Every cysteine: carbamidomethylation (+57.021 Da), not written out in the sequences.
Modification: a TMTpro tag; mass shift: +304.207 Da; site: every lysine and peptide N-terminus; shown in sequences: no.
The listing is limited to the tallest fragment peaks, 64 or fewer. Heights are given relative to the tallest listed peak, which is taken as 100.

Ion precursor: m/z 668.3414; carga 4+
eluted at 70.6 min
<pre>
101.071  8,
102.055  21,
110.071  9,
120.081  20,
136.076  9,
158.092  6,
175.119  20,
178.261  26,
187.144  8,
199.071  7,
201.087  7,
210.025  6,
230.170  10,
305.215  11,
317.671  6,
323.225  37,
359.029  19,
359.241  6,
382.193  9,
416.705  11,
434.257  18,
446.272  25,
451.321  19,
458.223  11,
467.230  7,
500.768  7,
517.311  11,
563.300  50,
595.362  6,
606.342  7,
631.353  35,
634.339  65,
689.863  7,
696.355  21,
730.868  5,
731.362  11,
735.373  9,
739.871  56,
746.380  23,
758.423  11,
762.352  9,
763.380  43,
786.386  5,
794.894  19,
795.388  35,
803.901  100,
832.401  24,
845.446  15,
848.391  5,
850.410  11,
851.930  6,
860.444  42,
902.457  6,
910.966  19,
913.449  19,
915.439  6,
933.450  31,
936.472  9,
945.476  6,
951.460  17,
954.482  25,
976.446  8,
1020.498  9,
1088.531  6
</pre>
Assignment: EEAESTLQSFRQDVDNASLAR
ID confidence: very high
Mods: only the fixed ones; Calculated mass: 2669.3217 Da; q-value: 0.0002; From protein: Vimentin (Vim, P20152); Residues: 197-217; Observed mass: 2669.336 Da; Stretches of unproven order: F10-R11, Q12-D13, L19-A20
Marked peaks:
803.901,y(14)^2+
634.339,b(3)
739.871,y(13)^2+
563.300,b(2)
763.380,b(4)
860.444,y(15)^2+
795.388,y(14)-17^2+
631.353,y(6)
933.450,b(6)-18
954.482,y(17)^2+
446.272,y(4)
832.401,b(5)-18
746.380,y(7)
696.355,y(12)^2+
102.055,Imm-E
120.081,Imm-F
175.119,y(1)
913.449,b(13)^2+
794.894,y(14)-18^2+
910.966,y(16)^2+
434.257,b(1)
951.460,b(6)
845.446,y(8)
731.362,y(13)-17^2+
850.410,b(5)
517.311,y(5)
305.215,intact tag
1020.498,b(15)^2+
101.071,Imm-Q
201.087,int. EA
606.342,a(3)
902.457,y(16)-17^2+
359.241,y(3)
158.092,y(1)-17
1088.531,y(10)
851.930,y(15)-17^2+
945.476,y(17)-18^2+
730.868,y(13)-18^2+

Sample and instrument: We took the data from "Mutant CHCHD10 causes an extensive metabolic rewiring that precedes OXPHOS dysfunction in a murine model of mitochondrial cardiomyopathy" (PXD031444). Organism: Mus musculus. Protease for the digest: trypsin. Measured on Orbitrap Fusion Lumos (HCD).